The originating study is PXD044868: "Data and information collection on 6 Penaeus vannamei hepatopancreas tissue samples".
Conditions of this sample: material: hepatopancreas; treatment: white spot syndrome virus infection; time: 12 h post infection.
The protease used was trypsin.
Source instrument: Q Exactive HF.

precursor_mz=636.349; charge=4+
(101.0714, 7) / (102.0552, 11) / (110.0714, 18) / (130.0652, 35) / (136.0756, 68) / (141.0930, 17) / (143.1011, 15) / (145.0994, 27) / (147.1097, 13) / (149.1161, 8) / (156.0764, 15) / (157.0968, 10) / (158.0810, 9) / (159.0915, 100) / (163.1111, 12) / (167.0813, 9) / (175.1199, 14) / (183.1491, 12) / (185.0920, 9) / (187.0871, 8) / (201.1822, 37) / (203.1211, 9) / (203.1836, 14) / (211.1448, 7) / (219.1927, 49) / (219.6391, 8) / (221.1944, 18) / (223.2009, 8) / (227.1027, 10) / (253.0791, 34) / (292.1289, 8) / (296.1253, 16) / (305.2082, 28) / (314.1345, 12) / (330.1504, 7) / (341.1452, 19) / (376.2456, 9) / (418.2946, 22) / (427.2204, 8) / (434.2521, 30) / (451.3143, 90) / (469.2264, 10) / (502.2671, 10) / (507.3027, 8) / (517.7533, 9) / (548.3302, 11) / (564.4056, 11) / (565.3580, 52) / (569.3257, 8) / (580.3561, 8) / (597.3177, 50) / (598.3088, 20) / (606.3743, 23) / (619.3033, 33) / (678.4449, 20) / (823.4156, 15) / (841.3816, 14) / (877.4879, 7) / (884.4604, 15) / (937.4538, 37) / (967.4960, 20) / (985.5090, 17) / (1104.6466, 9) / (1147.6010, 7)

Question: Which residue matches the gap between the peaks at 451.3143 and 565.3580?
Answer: The residue mass of asparagine (N) is 114.0429, which matches the gap of 114.0437.

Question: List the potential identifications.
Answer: [iTRAQ8plex]-EYPENPLYQPSELLNK[iTRAQ8plex]
Confidence: firm, 99%
Could also be: none close

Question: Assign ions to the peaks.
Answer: Imm-Q at 101.07; Imm-E at 102.06; Imm-Y at 136.08; internal PSE-H2O at 296.13; internal PSE at 314.13; internal PEN at 341.15; internal PSEL at 427.22; b1 at 434.25; y1 at 451.31; internal PLYQ at 502.27; y2-NH3 at 548.33; y2 at 565.36; a2 at 569.33; b2 at 597.32; y3 at 678.44; b4 at 823.42; b5 at 937.45; y7 at 1104.65; b7 at 1147.60

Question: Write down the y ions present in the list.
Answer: y1, y2, y3 and y7.

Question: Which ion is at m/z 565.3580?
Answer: The signal at m/z 565.3580 corresponds to y2, namely the last 2 residues (NK), charge 1+.